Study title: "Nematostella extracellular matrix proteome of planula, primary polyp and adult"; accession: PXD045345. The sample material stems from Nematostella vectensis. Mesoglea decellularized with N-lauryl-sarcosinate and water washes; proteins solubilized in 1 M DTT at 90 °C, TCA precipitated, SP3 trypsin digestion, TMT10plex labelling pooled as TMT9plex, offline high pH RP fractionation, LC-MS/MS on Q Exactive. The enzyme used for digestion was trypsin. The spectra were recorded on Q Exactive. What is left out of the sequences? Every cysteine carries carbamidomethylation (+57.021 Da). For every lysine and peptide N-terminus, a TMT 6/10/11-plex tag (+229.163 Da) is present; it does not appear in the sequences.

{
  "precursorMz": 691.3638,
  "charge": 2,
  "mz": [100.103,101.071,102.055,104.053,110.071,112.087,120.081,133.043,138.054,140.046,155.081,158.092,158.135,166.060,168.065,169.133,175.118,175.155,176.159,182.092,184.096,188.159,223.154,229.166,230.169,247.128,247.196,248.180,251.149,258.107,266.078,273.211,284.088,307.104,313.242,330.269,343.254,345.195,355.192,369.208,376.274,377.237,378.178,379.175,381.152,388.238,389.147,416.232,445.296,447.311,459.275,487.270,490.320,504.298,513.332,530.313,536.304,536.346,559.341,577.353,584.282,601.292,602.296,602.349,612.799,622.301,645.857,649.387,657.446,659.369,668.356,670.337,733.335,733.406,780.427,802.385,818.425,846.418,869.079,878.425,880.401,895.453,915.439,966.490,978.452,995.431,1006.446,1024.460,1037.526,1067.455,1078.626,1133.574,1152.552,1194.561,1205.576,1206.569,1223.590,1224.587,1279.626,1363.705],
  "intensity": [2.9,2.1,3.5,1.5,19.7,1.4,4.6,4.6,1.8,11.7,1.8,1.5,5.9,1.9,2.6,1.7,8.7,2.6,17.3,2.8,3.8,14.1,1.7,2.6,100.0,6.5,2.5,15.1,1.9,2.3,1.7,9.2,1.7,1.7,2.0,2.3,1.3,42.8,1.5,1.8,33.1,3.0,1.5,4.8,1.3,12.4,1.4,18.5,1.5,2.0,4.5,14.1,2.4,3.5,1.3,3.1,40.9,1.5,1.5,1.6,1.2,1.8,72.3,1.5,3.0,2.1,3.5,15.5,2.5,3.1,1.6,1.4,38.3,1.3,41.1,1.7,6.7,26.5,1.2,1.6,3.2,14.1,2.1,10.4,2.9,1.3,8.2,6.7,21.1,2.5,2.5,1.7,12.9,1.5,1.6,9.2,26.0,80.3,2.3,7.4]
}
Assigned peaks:
| m/z | ion |
|---|---|
| 376.27 | y1 +K |
| 536.30 | y2 +C |
| 649.39 | y3 +I |
| 780.43 | y4 +M |
| 895.45 | y5 +D |
| 966.49 | y6 +A |
| 1037.53 | y7 +A |
| 345.20 | b1 +D |
| 416.23 | b2 +A |
| 487.27 | b3 +A |
| 602.30 | b4 +D |
| 733.34 | b5 +M |
| 846.42 | b6 +I |
| 1006.45 | b7 +C |
| 878.43 | y5-NH3 |
| 584.28 | b4-H2O |
| 388.24 | a2 |
| 459.28 | a3 |
| 818.43 | a6 |
| 978.45 | a7 |
| 258.11 | internal AAD |
| 389.15 | internal AADM |
| 104.05 | imm. M |
| 133.04 | imm. C(cam) |
| 230.17 | intact tag |
Sequence: DAADMICK
ID confidence: high, 99%
Lower-ranked matches: nothing close
Matched intensity: 58%
Observed mass: 1380.713 Da
Order not shown by the fragments: none